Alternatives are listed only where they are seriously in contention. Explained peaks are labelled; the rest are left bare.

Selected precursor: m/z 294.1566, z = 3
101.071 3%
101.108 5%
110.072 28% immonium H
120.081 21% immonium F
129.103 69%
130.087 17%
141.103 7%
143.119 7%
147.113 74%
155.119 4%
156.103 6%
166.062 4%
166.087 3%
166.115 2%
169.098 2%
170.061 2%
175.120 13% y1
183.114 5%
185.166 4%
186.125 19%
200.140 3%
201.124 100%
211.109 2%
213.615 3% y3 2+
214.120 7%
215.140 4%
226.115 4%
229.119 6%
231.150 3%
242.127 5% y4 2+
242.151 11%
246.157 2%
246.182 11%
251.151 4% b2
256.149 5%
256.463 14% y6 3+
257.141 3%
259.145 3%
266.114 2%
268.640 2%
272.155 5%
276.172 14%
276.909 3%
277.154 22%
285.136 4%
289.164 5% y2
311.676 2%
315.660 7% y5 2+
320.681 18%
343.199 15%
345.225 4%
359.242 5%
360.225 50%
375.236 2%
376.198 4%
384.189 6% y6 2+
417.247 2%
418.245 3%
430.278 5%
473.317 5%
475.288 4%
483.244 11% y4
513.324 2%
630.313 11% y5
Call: LHFGHNR
Reliability: 99%
Elemental formula: C39H57N15O9 | Theoretical neutral mass: 879.4464 Da | Intensity explained: 18% | Cleavages seen: 6 of 6 | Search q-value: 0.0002 | Order not fixed by the main ion series: none

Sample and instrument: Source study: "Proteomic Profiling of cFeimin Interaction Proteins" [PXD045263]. The sample was obtained from Homo sapiens. Sample details: strain: HSkMC; material: skeletal muscle cells; genotype: overexpression of Flag-tagged cFeimin; treatment: adenoviral infection; bait Flag-cFeimin; time: 48 h differentiation; extract: anti-Flag (DYKDDDK) agarose pull-down; fraction: gel region 50-75 kDa. Digested with trypsin. Mass spectrometer: Orbitrap Fusion. Fragmentation method: HCD.